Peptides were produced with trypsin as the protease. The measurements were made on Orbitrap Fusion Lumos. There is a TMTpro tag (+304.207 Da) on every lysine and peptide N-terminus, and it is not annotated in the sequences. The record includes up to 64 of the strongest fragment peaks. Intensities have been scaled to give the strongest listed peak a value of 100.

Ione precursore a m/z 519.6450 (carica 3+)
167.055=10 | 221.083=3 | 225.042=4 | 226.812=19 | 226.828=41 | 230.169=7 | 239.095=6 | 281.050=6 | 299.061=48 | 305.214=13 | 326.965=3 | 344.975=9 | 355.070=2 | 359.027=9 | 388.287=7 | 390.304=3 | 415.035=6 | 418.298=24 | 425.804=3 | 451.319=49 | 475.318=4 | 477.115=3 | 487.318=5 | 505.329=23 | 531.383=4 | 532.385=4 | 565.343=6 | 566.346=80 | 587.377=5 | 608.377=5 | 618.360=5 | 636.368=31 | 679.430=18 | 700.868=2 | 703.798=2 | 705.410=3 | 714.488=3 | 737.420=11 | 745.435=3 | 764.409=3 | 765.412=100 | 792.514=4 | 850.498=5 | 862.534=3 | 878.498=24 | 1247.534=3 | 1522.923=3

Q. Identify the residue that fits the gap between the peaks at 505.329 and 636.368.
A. Gap 131.039: methionine (M), residue mass 131.040.

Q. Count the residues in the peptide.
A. Length: 8 residues.

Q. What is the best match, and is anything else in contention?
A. {"LSMELLDK": "99%"}

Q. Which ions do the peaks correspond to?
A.
305.214 → cleaved tag
390.304 → a1
418.298 → b1
451.319 → y1
487.318 → b2-18
505.329 → b2
566.346 → y2
608.377 → a3
618.360 → b3-18
636.368 → b3
679.430 → y3
737.420 → a4
765.412 → b4
792.514 → y4
850.498 → a5
878.498 → b5

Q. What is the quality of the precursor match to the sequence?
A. From the calculated m/z, 519.6453, an error of -0.6 ppm follows.

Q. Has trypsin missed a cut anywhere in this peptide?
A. No site was missed.

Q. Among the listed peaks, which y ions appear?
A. y1, y2, y3 and y4.